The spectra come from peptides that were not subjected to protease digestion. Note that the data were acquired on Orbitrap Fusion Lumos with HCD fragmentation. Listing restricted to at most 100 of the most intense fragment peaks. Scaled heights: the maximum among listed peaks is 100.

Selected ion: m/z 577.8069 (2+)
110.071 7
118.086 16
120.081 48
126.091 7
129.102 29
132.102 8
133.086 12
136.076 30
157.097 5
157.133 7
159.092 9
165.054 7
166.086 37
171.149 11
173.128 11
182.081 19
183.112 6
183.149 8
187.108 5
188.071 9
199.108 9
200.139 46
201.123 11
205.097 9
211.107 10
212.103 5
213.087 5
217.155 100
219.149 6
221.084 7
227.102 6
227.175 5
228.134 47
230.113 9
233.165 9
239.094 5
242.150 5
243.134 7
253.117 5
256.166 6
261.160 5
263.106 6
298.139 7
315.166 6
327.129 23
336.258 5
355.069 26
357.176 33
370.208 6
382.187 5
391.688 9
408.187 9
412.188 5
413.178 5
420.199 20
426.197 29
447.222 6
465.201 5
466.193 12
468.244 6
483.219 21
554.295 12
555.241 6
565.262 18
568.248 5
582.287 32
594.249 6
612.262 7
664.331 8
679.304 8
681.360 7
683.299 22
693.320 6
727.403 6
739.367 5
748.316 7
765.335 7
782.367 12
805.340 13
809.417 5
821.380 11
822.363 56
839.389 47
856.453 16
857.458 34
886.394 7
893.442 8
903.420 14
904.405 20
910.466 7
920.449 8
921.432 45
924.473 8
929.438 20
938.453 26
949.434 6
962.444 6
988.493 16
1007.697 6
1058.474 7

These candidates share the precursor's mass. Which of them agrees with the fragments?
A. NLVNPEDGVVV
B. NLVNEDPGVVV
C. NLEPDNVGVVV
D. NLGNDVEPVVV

NLEPDNVGVVV, labeled C.

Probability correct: 99%
Assigned peaks: 217.155 (y2), 822.363 (b8-NH3), 839.389 (b8), 228.134 (b2), 200.139 (a2), 921.432 (b9-NH3), 357.176 (b3), 582.287 (int PDNVGV), 426.197 (int PDNV), 938.453 (b9), 327.129 (int PDN), 683.299 (b6), 483.219 (int PDNVG), 118.086 (y1), 782.367 (b7), 821.380 (b8-H2O), 211.107 (b2-NH3), 920.449 (b9-H2O), 765.335 (b7-NH3), 910.466 (a9), 370.208 (int NVGV), 256.166 (int VGV)